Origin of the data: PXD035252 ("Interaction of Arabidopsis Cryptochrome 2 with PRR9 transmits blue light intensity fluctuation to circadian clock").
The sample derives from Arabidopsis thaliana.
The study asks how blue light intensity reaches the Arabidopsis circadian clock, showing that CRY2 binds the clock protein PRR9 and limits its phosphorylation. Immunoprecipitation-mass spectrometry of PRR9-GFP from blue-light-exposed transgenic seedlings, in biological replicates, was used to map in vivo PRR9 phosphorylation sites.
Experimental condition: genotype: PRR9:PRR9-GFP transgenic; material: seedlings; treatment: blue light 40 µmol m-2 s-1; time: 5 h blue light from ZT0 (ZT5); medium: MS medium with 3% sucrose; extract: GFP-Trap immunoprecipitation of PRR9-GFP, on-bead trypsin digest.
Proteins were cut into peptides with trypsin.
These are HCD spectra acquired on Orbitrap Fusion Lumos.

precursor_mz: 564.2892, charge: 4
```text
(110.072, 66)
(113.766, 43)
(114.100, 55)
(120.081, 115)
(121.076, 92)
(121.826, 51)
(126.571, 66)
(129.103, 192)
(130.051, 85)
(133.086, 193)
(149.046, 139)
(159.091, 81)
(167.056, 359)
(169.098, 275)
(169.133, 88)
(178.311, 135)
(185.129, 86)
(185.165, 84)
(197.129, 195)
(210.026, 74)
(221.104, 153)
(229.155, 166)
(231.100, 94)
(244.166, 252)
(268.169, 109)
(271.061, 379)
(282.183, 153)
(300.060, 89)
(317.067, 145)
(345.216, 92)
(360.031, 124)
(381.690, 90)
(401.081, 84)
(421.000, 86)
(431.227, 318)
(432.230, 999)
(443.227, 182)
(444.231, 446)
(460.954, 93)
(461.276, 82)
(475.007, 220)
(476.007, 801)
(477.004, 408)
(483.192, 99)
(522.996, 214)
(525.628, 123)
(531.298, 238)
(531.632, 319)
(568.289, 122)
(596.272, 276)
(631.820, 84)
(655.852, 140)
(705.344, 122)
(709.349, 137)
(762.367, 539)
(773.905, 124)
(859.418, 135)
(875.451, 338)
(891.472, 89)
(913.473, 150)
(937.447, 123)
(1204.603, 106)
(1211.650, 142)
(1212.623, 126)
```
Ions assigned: 110.072 imm(H), 129.103 y1-18, 197.129 b2-18, 381.690 y7^2, 461.276 y4, 596.272 b5, 631.820 b11-18^2, 705.344 y6, 709.349 b6, 762.367 y7, 875.451 y8, 937.447 b8, 1204.603 y11
Candidate: LTEDHIPMLTEVLGDEDKAK
Assignment confidence: strong
Close rivals: none
Mods: none; Elemental formula: C97H160N24O35S; Calculated mass: 2253.1199 Da; Mass error: +3.5 ppm; Share of listed intensity explained: 20%; Neutral mass: 2253.128 Da; Stretches of unproven order: L1-H5, P7-M8, T10-V12, D15-E16, D17-K20